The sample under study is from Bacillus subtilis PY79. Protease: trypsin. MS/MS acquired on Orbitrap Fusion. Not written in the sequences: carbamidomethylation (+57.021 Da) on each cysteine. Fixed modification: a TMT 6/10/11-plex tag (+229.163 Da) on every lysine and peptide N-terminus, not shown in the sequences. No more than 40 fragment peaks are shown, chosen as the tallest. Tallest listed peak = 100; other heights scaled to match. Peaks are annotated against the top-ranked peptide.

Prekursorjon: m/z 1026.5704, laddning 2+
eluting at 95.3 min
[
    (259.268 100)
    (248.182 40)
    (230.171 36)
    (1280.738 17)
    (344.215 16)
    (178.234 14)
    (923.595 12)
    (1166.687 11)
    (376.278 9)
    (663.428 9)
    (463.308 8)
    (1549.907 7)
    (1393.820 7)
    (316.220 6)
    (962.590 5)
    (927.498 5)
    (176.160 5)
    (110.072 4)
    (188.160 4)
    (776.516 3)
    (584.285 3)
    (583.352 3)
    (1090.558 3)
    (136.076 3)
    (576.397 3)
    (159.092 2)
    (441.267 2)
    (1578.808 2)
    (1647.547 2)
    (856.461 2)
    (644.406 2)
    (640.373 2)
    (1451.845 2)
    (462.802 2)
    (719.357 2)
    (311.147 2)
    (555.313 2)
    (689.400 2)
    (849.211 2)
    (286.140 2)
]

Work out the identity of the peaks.
136.076 [imm(Y)] | 159.092 [imm(W)] | 230.171 [whole tag] | 316.220 [a1] | 344.215 [b1] | 376.278 [y1] | 441.267 [b2] | 463.308 [y2] | 555.313 [b4] | 576.397 [y3] | 663.428 [y4] | 776.516 [y5] | 856.461 [b7] | 927.498 [b8] | 962.590 [y6] | 1090.558 [b9]

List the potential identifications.
NPGGPFGAYWLSLSK
ID confidence: 0.99

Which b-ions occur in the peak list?
b1, b2, b4, b7, b8 and b9.

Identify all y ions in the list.
y1, y2, y3, y4, y5 and y6.